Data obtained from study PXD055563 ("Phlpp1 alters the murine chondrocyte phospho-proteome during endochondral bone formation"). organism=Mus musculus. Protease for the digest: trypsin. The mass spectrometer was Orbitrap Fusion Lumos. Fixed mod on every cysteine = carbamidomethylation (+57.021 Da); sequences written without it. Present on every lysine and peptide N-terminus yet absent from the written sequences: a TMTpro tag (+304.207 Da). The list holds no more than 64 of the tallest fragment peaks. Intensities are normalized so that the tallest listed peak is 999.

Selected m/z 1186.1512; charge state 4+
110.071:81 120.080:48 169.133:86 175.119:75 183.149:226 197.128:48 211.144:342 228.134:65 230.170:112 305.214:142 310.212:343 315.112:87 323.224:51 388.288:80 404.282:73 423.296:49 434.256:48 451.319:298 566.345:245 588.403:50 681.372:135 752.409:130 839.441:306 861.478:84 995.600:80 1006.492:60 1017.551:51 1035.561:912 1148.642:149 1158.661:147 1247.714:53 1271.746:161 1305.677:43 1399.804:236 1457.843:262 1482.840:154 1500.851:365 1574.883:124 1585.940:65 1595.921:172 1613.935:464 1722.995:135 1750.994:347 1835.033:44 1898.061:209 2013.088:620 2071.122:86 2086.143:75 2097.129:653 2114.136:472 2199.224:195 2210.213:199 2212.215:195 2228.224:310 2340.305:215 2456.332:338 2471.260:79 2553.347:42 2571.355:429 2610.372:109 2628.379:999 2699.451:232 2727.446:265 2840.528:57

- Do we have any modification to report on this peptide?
  No, there is none to report.

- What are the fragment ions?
  451.319 y1, 566.345 y2, 681.372 y3, 752.409 y4, 839.441 y5, 1035.561 y7, 1148.642 y8, 1247.714 y9, 1457.843 y11, 434.256 b1, 995.600 b3, 1158.661 b4, 1271.746 b5, 1399.804 b6, 1500.851 b7, 1613.935 b8, 1750.994 b9, 1898.061 b10, 2013.088 b11, 2114.136 b12, 2340.305 b14, 1017.551 y7-18, 1482.840 b7-18, 1595.921 b8-18, 2553.347 b16-17, 2610.372 b17-17, 1305.677 b17-17(2+), 1585.940 a8, 1722.995 a9, 2086.143 a12, 169.133 internal-PV-28, 183.149 internal-IP-28, 197.128 internal-PV, 211.144 internal-IP, 228.134 internal-IN, 310.212 internal-PIV, 423.296 internal-IPIV, 110.071 Imm-H, 120.080 Imm-F, 305.214 tag ion

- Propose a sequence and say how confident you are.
  1. EKEYLQTLHFDTLLDDGVINMSIPIVLPVSADDK: secure

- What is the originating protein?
  3'-phosphoadenosine 5'-phosphosulfate synthase 2 (Papss2, A0A494BB18), residues 275 to 308.

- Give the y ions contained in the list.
  y1, y2, y3, y4, y5, y7, y8, y9 and y11.